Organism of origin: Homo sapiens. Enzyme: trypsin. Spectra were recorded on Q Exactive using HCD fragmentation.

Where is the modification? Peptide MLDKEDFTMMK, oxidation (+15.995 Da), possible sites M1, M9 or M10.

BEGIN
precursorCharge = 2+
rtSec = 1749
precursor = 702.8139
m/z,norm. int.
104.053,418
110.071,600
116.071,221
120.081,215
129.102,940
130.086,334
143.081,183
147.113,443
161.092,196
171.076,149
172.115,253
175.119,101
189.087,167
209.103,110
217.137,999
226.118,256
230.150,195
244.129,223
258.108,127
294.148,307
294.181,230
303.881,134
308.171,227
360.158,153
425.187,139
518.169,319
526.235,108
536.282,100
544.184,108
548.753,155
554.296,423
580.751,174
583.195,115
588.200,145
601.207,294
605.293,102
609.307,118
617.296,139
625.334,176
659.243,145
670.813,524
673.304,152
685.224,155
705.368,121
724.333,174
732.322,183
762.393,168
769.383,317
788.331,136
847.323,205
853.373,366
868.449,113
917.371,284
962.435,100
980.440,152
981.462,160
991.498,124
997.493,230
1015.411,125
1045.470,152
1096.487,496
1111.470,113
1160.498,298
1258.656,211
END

The observation of y2 at 294.148 and b9 at 1111.470 is consistent with M10 and inconsistent with M9. Ion evidence (y2 at 294.148, y7 at 917.371 and y9 at 1160.498) fits M10, not M1. The answer is M10, corresponding to MLDKEDFTMM[Oxidation]K.

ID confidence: almost certain
Labelled peaks:
- imm M, 104.053
- imm F, 120.081
- y1-H2O, 129.102
- y1-NH3, 130.086
- y1, 147.113
- a2, 217.137
- y2-CH4SO, 230.150
- y2, 294.148
- b3, 360.158
- y3, 425.187
- y4, 526.235
- y9-CH4SO++, 548.753
- y9++, 580.751
- y5-CH4SO, 609.307
- b5, 617.296
- precursor-CH4SO++, 670.813
- y5, 673.304
- y6-CH4SO, 724.333
- b6, 732.322
- y6, 788.331
- y7-CH4SO, 853.373
- y7, 917.371
- b8-H2O, 962.435
- b8, 980.440
- y8, 1045.470
- b9, 1111.470
- y9, 1160.498